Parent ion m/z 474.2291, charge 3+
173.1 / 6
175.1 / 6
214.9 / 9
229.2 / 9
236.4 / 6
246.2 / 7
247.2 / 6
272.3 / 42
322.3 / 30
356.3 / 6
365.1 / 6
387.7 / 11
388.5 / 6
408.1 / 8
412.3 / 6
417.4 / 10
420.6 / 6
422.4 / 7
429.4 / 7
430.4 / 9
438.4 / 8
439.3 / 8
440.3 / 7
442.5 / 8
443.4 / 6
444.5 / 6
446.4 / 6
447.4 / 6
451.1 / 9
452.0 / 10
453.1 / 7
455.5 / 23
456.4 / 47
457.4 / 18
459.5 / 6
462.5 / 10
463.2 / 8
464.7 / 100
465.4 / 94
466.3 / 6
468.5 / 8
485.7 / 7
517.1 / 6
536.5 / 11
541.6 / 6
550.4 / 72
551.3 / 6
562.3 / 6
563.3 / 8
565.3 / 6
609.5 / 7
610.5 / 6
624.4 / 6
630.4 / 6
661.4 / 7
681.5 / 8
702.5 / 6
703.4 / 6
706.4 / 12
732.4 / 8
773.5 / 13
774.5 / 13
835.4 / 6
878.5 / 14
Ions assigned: b9++ 550.4, b4++ 272.3, y2 322.3, y7 878.5, y3 451.1, b3++ 214.9, precursor-H2O+++ 468.5, y4 565.3, y1 175.1
Rank 1: RRDDNAQNEFR [0.95]
Calculated monoisotopic mass: 1419.6603 Da
Precursor error: +3.6 ppm
Backbone bonds with an ion: 6 of 10
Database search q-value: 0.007
Observed mass: 1419.665 Da
Order not shown by the fragments: R1-D3, N5-Q7

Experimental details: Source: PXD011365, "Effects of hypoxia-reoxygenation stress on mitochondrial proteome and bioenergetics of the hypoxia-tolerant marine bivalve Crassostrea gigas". Organism of origin: Magallana gigas. Conditions of this sample: material: gill mitochondria; extract: phosphoprotein-enriched mitochondrial proteins. Digest: trypsin. Fragmented using CID. Fragment m/z values are accurate only to about 0.5.